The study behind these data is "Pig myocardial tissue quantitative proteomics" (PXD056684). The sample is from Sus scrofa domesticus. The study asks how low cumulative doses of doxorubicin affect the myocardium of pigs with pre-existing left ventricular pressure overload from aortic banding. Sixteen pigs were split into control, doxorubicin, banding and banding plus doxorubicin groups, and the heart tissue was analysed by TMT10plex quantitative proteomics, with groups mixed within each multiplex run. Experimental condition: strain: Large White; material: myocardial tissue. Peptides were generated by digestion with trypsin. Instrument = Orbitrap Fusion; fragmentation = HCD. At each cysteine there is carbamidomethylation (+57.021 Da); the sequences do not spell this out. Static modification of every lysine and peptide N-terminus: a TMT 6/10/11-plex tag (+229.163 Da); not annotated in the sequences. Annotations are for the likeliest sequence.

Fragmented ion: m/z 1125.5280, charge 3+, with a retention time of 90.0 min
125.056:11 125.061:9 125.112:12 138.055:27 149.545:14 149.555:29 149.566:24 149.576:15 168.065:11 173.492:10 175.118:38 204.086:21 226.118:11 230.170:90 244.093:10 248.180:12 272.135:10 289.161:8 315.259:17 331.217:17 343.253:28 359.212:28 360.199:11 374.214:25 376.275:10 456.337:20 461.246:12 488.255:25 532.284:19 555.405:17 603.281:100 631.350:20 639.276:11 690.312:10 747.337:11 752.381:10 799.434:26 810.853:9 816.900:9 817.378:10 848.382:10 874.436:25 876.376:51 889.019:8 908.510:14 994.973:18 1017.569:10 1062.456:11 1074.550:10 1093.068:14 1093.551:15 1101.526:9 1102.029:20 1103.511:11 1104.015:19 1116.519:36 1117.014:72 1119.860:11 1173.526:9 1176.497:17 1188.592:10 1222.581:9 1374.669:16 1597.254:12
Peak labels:
- 175.118: y1
- 374.214: y3
- 817.378: y7
- 1173.526: y10
- 343.253: b1
- 456.337: b2
- 555.405: b3
- 752.381: b11 2+
- 816.900: b12 2+
- 994.973: b15 2+
- 1101.526: b17 2+
- 315.259: a1
- 1119.860: precursor-NH3 3+
- 230.170: cleaved tag
- 1102.029: b17 2+ M+1
Candidates, best first: {"LLVSMCQGNRDENQNVNPQMAQEDAQR": 0.90}
Elemental formula: C132[13C]4H225N44[15N]O49S3
Matched intensity: 27%
Bonds covered: 10 of 26
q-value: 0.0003
Taxon: Sus scrofa
Order taken from the database: S4-D11, N13-N15, V16-N17, P18-M20, A21-D24, A25-Q26